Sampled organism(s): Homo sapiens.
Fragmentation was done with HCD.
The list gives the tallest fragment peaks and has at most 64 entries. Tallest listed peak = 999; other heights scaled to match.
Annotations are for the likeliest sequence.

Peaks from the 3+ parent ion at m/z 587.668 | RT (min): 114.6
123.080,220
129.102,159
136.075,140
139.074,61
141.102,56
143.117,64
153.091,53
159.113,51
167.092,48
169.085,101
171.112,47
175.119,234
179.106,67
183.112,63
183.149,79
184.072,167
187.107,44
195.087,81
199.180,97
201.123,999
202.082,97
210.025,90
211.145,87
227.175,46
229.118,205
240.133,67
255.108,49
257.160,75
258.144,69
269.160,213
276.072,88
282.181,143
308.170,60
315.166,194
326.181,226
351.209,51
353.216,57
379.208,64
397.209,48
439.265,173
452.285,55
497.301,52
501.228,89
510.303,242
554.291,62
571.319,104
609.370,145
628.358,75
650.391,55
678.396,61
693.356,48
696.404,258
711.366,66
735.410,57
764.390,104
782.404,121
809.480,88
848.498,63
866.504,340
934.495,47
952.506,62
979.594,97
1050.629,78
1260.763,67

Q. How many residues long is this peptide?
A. 19 residues long.

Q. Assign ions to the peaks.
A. 269.16 (y2), 326.18 (y3), 439.27 (y4), 510.30 (y5), 609.37 (y6), 696.40 (y7), 809.48 (y8), 866.50 (y9), 979.59 (y10), 1050.63 (y11), 1260.76 (y13), 229.12 (b2), 501.23 (b6), 711.37 (b8), 782.40 (b9), 952.51 (b11), 308.17 (y3-18), 678.40 (y7-18), 848.50 (y9-18), 693.36 (b8-18), 764.39 (b9-18), 934.50 (b11-18), 201.12 (a2), 258.14 (a3), 143.12 (int(LG-28)), 159.11 (int(SV-28)), 167.09 (int(GH-28)), 171.11 (int(LG)), 183.15 (int(PL-28)), 184.07 (int(GGS-18)), 187.11 (int(SV)), 195.09 (int(GH)), 202.08 (int(GGS)), 211.15 (int(PL)), 282.18 (int(APL)), 315.17 (int(LGGS)), 353.22 (int(APLA)), 379.21 (int(ALGH)), 452.29 (int(PLAIG))

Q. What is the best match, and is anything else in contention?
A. DLGGSAPLAIGLSVALGHL (confidence 99%)

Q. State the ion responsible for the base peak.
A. The peak at m/z 201.123 comes from a2, that is, the first 2 residues (DL), charge 1+, minus CO.

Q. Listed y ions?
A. y2, y3, y4, y5, y6, y7, y8, y9, y10, y11 and y13.